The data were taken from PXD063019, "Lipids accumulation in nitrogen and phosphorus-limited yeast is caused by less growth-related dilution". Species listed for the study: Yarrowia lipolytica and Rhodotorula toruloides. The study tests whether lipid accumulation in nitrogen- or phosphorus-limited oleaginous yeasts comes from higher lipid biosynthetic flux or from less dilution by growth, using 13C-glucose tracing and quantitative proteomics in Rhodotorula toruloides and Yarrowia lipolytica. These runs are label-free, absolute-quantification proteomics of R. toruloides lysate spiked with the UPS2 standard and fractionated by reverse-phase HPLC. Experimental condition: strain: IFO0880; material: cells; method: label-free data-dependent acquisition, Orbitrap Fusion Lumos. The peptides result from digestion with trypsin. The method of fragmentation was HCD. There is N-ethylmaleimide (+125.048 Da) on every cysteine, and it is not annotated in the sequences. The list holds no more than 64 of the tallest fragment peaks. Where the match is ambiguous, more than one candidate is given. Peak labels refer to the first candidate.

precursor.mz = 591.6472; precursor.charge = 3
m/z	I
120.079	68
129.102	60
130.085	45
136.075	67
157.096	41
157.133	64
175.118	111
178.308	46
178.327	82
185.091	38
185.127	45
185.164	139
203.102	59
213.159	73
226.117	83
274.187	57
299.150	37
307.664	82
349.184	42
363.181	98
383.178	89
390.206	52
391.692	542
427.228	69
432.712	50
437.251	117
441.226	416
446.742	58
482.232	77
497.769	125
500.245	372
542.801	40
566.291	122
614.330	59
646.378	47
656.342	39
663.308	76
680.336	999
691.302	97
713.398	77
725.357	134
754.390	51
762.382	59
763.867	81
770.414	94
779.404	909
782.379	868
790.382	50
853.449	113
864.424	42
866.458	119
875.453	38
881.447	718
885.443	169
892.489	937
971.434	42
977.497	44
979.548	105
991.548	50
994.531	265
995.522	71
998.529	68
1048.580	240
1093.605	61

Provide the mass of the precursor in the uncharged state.
The calculation (m/z − 1.00728) × 3 returns 1771.920 Da.

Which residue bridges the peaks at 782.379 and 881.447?
The gap comes to 99.068. The residue that fits is valine (V), residue mass 99.068.

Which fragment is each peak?
175.118 = y(1), 274.187 = y(2), 437.251 = y(3), 566.291 = y(4), 680.336 = y(5), 779.404 = y(6), 390.206 = y(6)^2, 892.489 = y(7), 991.548 = y(8), 1048.580 = y(9), 500.245 = b(4), 299.150 = b(5)^2, 725.357 = b(6), 363.181 = b(6)^2, 782.379 = b(7), 391.692 = b(7)^2, 881.447 = b(8), 441.226 = b(8)^2, 994.531 = b(9), 497.769 = b(9)^2, 1093.605 = b(10), 663.308 = y(5)-17, 762.382 = y(6)-17, 482.232 = b(4)-18, 383.178 = b(7)-17^2, 864.424 = b(8)-17, 432.712 = b(8)-17^2, 977.497 = b(9)-17, 853.449 = a(8), 129.102 = int(GV-28), 157.096 = int(GV), 185.164 = int(VL-28), 213.159 = int(VL), 226.117 = int(PQ), 136.075 = imm Y

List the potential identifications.
#1 ERVDPQGVLVNEYVR (98%)

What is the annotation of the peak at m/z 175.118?
m/z 175.118 represents y(1), namely the last residue (R), charge 1+.

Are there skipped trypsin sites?
Missed cleavage count: 1; located after R2.

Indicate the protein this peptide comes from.
D-arabinono-1,4-lactone oxidase (AAT19DRAFT_10490, A0A2S9ZYW5, Rhodotorula toruloides), residues 616 to 630; it is shared, with other genes numbering 1.